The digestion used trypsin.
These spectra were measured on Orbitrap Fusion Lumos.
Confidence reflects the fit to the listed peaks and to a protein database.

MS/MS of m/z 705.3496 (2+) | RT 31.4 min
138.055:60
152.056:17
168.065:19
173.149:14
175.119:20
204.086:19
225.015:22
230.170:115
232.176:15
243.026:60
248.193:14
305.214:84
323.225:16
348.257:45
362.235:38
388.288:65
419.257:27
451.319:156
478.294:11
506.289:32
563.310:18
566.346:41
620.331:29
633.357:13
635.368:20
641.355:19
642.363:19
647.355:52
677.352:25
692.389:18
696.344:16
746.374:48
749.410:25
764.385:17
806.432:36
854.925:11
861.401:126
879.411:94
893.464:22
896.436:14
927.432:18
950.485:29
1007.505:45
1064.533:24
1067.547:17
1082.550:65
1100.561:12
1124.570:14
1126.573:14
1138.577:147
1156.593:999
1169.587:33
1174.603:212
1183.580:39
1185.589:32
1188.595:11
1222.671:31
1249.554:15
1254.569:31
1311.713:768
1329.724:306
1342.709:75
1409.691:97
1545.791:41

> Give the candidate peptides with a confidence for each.
1. (+304.21)-GGSGGGS(+79.97)DK(+304.21): confident

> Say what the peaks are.
cleaved tag	305.214
b1	362.235
b2	419.257
y1	451.319
a3	478.294
b3	506.289
b4	563.310
y2	566.346
b5	620.331
y3-H3PO4	635.368
b6	677.352
y4-H3PO4	692.389
prec-H2O²⁺	696.344
b7-H3PO4	746.374
y5-H3PO4	749.410
y6-H3PO4	806.432
b8-H3PO4	861.401
y7-H3PO4	893.464
y8-H3PO4	950.485
prec	1409.691

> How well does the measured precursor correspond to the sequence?
Theory gives m/z 705.3495; the error is then +0.1 ppm.

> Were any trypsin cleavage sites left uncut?
Zero missed sites.

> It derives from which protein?
RNA-binding protein FXR2 (Fxr2, Q9WVR4), residues 400 to 408.

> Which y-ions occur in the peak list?
y1 and y2.